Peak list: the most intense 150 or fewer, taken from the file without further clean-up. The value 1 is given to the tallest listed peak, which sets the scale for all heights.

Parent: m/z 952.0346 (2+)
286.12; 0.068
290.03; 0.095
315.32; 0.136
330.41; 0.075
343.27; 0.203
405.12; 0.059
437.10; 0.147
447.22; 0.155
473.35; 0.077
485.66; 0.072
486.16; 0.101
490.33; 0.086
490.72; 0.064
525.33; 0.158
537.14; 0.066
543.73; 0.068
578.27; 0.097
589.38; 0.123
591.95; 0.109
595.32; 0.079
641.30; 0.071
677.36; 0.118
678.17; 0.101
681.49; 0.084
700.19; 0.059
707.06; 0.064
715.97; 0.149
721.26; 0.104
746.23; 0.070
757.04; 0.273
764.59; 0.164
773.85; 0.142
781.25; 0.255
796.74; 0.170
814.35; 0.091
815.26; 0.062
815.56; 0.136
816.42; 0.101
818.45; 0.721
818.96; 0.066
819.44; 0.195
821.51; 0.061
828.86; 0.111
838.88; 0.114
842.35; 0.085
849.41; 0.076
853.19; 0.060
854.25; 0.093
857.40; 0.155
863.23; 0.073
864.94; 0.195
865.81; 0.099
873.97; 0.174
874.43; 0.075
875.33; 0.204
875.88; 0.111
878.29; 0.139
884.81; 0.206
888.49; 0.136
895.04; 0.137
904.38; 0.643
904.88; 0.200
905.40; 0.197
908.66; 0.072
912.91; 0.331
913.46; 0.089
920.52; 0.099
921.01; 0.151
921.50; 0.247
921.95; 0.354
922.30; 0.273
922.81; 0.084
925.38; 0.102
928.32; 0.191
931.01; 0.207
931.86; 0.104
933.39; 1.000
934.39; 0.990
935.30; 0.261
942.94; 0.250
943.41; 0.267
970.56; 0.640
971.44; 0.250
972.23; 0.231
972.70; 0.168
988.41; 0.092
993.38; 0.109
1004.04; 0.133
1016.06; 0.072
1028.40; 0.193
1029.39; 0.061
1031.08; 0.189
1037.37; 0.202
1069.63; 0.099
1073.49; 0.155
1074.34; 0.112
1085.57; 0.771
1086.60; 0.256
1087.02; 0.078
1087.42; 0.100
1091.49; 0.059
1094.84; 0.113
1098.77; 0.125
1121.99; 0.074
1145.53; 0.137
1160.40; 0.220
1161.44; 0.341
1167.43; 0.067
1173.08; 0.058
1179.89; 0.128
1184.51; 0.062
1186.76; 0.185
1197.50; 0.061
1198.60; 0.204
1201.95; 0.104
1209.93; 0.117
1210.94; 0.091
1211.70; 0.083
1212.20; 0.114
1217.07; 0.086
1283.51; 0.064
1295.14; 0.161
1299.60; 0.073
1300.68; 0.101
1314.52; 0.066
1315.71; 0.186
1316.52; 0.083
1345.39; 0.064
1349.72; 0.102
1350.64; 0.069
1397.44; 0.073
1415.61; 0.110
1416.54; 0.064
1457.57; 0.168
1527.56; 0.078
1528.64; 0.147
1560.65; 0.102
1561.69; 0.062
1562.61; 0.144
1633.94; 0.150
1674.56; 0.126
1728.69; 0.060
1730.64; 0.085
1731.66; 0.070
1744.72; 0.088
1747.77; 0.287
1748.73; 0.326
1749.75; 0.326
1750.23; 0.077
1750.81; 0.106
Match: (tmt)-IFVNDDRHVMAK(tmt)
ID confidence: 0.99
Mods: a TMT 6/10/11-plex tag on the N-terminus and a TMT 6/10/11-plex tag on K12 | Bond coverage: 9 of 11 | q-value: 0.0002 | Precursor neutral mass: 1902.055 Da
Annotation:
447.22: y2
578.27: y3
677.36: y4
814.35: y5
970.56: y6
1085.57: y7
1314.52: y9
1560.65: y11
343.27: b1
490.33: b2
589.38: b3
818.45: b5
933.39: b6
315.32: a1
942.94: prec-H2O^2+
815.26: y5 isotope
971.44: y6 isotope
1086.60: y7 isotope
1561.69: y11 isotope

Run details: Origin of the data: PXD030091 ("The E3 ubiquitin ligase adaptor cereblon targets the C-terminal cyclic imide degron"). Species listed for the study: Homo sapiens and Bos taurus. Recorded for this sample: strain: HEK293T; material: cultured cells; extract: tryptic peptides, high-pH reversed-phase fraction; fraction: 14. Proteins were subjected to digestion with trypsin. Fragment spectra were generated by CID and measured on Orbitrap Fusion Lumos. Low-resolution MS/MS; allow 0.5 m/z on fragment masses.